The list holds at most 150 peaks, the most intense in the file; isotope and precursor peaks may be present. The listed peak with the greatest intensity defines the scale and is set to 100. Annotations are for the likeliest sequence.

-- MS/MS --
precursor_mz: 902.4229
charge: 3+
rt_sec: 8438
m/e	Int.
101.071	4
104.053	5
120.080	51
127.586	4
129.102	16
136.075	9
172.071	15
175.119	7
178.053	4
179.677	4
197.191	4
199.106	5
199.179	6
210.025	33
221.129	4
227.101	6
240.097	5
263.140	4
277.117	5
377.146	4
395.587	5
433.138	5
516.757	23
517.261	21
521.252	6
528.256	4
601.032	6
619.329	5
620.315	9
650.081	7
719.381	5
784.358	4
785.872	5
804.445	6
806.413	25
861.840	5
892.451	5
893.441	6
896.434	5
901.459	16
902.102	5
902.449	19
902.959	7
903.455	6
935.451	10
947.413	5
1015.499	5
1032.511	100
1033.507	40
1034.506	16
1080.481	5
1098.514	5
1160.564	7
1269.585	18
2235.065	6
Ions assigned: [(175.12, "y1"), (521.25, "y4"), (620.32, "y5"), (719.38, "y6"), (806.41, "y7"), (935.45, "y8"), (1032.51, "y9"), (516.76, "y9(2+)"), (1160.56, "y10"), (172.07, "b2"), (1269.59, "b11"), (1098.51, "y18-NH3(2+)"), (199.11, "internal PE-CO"), (227.10, "internal PE"), (277.12, "internal FE"), (101.07, "Q immonium"), (104.05, "M immonium"), (120.08, "F immonium"), (517.26, "y9(2+) 13C"), (1033.51, "y9 13C"), (1034.51, "y9 13C2")]
Sequence: GNFSSFMQKEIFEQPESVVNTMR (90%)
Modified residues: none
Elemental formula: C118H181N31O38S2
Calculated mass: 2704.2625 Da
Precursor error: -5.8 ppm
Matched intensity: 61%
Backbone bonds with an ion: 10 of 22
Species: Homo sapiens
Observed mass: 2704.247 Da
Order not shown by the fragments: G1-N2, F3-I11, F12-E13, N20-M22

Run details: Material from Homo sapiens was analysed. Sample conditions: material: UPS1 protein standard spike-in; dose: 300 fmol UPS1; method: Q Exactive shotgun LC-MS/MS. Digest: trypsin. Fragmentation type: HCD.